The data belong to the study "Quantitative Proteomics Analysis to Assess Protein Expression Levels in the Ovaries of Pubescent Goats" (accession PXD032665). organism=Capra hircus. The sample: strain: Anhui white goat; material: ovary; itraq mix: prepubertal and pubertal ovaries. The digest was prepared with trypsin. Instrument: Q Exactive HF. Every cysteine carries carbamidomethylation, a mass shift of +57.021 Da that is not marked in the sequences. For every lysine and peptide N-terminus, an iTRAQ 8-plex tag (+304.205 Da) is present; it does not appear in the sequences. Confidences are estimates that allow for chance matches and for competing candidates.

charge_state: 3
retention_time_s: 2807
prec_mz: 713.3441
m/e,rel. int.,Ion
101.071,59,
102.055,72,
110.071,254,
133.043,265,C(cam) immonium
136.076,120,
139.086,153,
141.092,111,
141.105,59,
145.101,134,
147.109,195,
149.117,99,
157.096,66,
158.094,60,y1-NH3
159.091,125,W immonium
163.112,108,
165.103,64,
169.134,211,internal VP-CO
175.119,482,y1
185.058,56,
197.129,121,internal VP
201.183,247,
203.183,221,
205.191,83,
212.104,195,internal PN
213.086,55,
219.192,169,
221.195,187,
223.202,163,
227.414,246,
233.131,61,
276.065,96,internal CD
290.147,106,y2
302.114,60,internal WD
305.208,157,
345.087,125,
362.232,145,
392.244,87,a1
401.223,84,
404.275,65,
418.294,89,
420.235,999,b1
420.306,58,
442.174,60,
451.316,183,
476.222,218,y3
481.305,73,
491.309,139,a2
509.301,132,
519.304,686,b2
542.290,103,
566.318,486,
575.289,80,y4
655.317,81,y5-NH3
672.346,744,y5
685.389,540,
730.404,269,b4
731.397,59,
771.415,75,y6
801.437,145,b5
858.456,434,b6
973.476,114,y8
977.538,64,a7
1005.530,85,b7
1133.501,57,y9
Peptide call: DVPNAGFCDSVPVWDR - very strong
Modified residues: only the fixed ones
Elemental formula: C87[13C]7H140N25[15N]O29S
Error: -4.7 ppm
Share of listed intensity explained: 53%
From protein: Zona pellucida sperm-binding protein 4 (ZP4, A0A8C2RFH9)
Position in protein: 136-151
Species: Capra hircus
Neutral mass: 2137.010 Da